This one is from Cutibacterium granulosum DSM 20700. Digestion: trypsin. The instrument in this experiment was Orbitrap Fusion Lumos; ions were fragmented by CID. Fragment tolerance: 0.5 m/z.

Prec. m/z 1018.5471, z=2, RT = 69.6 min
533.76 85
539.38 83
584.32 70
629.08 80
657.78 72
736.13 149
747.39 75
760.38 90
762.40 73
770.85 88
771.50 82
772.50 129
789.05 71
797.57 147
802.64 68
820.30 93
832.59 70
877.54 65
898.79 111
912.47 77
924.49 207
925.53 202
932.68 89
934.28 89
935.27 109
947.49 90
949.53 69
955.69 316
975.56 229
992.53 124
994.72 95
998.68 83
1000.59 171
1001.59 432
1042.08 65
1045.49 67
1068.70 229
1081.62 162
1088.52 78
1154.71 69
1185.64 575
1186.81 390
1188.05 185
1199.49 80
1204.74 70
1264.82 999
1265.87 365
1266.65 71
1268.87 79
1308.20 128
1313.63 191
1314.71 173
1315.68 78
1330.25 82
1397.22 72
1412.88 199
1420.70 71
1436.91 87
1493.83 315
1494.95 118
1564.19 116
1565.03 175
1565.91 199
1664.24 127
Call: STAIGIGGDPVIGTTHIDALK
How sure: 90%
Modified residues: none; Monoisotopic mass: 2035.0950 Da; Mass error: -7.5 ppm; Explained intensity: 33%; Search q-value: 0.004; Organism: Cutibacterium granulosum; Cleavage: one end was not made by the enzyme; Order not shown by the fragments: S1-I4, G5-I6, G8-D9, T15-K21
Ion assignments:
y11 2+	584.32
y15 2+	747.39
b9	772.50
y7	797.57
y17 2+	832.59
y8	898.79
y9	955.69
y10	1068.70
b12	1081.62
y12	1264.82
y12 iso1	1265.87
y14	1436.91
y15	1493.83
y15 iso1	1494.95